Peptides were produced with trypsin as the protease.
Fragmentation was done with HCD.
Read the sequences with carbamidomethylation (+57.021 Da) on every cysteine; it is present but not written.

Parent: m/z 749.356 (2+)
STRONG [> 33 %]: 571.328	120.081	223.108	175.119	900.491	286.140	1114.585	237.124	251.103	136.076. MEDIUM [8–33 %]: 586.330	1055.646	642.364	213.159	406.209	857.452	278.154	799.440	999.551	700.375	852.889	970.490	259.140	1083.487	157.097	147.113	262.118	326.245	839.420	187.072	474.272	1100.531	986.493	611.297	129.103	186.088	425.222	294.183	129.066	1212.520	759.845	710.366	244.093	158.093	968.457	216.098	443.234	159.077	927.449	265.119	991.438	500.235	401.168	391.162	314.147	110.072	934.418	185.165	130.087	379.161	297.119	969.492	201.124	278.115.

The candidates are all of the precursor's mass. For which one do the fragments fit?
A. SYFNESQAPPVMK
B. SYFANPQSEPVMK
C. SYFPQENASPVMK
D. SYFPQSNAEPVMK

A, SYFNESQAPPVMK.

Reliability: very strong
Assigned peaks: 120.081 imm F, 129.103 y1-H2O, 130.087 y1-NH3, 136.076 imm Y, 147.113 y1, 223.108 a2, 251.103 b2, 278.154 y2, 294.183 int PPV, 391.162 int FNE, 425.222 int PPVM, 474.272 y4, 571.328 y5, 642.364 y6, 857.452 y8, 986.493 y9, 1100.531 y10
Further peaks fit a co-eluting peptide: VGEVDVTVNPGLSGR, 2+, precursor 749.90. Ions: 157.097 b2, 175.119 y1, 286.140 b3, 500.235 b5, 586.330 y6, 700.375 y7, 799.440 y8, 900.491 y9, 1114.585 y11